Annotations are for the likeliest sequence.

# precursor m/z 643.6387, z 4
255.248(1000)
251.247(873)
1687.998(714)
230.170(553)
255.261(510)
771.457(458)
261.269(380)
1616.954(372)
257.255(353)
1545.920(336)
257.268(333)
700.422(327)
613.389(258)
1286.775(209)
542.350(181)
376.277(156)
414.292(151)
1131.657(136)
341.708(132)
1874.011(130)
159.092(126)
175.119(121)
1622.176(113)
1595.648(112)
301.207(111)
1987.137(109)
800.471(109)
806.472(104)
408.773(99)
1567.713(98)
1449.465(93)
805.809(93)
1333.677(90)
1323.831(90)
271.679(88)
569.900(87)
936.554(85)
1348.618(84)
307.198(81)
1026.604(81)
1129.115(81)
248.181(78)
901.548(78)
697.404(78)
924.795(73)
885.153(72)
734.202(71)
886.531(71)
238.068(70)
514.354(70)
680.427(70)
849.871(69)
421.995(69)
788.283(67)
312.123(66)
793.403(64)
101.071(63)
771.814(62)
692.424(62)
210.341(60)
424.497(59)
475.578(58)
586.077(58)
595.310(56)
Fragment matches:
- Imm-Q, 101.071
- Imm-W, 159.092
- cleaved tag, 230.170
- b1, 301.207
- y1, 376.277
- b2, 414.292
- a3, 514.354
- b3, 542.350
- b4, 613.389
- y8^2, 680.427
- b5, 700.422
- b6, 771.457
- y10-NH3^2, 800.471
- y13^2, 936.554
- b9, 1026.604
- y9, 1545.920
- y10, 1616.954
- y11, 1687.998
Possible sequences:
* (tmt)-ALQASALAAWLGK(tmt)DANRK(tmt) - 99%
Elemental formula: C107[13C]12H198N29[15N]3O30
Monoisotopic mass: 2570.5265 Da
Intensity explained: 38%
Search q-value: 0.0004
Measured neutral mass: 2570.526 Da

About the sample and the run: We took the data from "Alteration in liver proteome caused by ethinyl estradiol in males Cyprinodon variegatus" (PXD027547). The origin of the sample is Cyprinodon variegatus. Proteins were digested with trypsin. The instrument used was LTQ Orbitrap Elite.